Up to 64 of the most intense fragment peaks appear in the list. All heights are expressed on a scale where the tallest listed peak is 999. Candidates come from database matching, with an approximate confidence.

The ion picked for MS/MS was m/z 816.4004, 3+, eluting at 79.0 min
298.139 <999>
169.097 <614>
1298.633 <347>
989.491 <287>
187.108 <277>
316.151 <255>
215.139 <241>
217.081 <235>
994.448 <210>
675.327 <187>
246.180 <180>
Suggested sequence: VSEITYGNWVTHASQVGDDAAVK (90%)
Modified residues: none
Chemical formula: C107H163N29O37
Intensity explained: 95%
Bonds covered: 6 of 22
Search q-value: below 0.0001
Measured neutral mass: 2446.179 Da
Residues the ladder does not order: V1-S2, I4-V10, T11-A13, S14-V16, G17-A21, V22-K23
Matched peaks:
m/z 169.097: b2-18
m/z 187.108: b2
m/z 215.139: internal-IT
m/z 217.081: internal-SE
m/z 246.180: y2
m/z 298.139: b3-18
m/z 316.151: b3
m/z 675.327: y7
m/z 989.491: y10
m/z 1298.633: y13

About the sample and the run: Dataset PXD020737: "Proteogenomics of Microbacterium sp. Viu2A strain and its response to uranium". Source species: Microbacterium sp. Sample details: strain: Viu2A. The peptides come from proteins digested with trypsin. MS/MS acquired on Q Exactive HF.